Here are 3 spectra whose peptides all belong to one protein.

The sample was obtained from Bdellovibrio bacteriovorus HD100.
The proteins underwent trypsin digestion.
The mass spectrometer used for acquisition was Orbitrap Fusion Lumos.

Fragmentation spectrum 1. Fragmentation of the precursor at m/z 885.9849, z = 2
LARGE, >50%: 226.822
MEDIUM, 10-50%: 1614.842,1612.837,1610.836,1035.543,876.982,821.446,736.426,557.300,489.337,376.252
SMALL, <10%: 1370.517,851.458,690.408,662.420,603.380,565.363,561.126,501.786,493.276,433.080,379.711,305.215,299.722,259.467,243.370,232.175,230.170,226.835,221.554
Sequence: [+304.2071]-ALNSMVDGNGGK[+304.2071]
Estimated confidence: near certain
Assignments: intact tag (305.215); b1 (376.252); b2 (489.337); y3 (565.363); b3 (603.380); a4 (662.420); b4 (690.408); y5 (736.426); b5 (821.446); y6 (851.458); p-18^2 (876.982); b7 (1035.543)

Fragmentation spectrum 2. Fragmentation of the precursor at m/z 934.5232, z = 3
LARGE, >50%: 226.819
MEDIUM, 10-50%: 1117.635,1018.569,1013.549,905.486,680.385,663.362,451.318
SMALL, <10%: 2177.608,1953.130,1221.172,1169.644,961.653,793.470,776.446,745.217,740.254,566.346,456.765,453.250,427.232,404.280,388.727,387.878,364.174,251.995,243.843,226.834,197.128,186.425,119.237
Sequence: [+304.2071]-VSGDIELVPVFTAGVGYLNDK[+304.2071]
Estimated confidence: near certain
Assignments: VP internal (197.128); y4-17^2 (388.727); b1 (404.280); y1 (451.318); y2 (566.346); b4 (663.362); y3 (680.385); b5 (776.446); y4 (793.470); b6 (905.486); y6 (1013.549); b7 (1018.569); b8 (1117.635); y8 (1169.644)

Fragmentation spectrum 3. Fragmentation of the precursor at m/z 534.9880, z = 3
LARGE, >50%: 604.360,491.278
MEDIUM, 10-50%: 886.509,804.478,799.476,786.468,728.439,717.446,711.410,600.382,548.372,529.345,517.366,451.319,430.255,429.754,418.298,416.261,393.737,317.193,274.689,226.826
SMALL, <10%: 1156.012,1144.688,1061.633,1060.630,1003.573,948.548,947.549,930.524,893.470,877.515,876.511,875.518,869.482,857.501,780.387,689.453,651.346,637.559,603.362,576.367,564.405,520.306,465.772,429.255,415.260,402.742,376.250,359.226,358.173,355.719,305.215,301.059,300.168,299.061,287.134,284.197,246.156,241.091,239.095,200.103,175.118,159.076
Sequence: [+304.2071]-ADLLSAQALVAAR
Estimated confidence: near certain
Assignments: SA internal (159.076); y1 (175.118); AQ internal (200.103); y2 (246.156); ALV internal (284.197); SAQ internal (287.134); y3-17 (300.168); intact tag (305.215); y3 (317.193); SAQA internal (358.173); b1 (376.250); y4 (416.261); b2 (491.278); y5 (529.345); a3 (576.367); y6 (600.382); b3 (604.360); a4 (689.453); y7-17 (711.410); b4 (717.446); y7 (728.439); b5-18 (786.468); y8 (799.476); b5 (804.478); b6-18 (857.501); y9-17 (869.482); b6 (875.518); y9 (886.509); b7 (1003.573)

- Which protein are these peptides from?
  Uncharacterized protein (Bd1797, Q6MM47).

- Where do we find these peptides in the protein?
  VSGDIELVPVFTAGVGYLNDK (56-76), ADLLSAQALVAAR (226-238), ALNSMVDGNGGK (280-291).

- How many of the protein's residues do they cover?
  That is 46 of 485 residues, so 9%.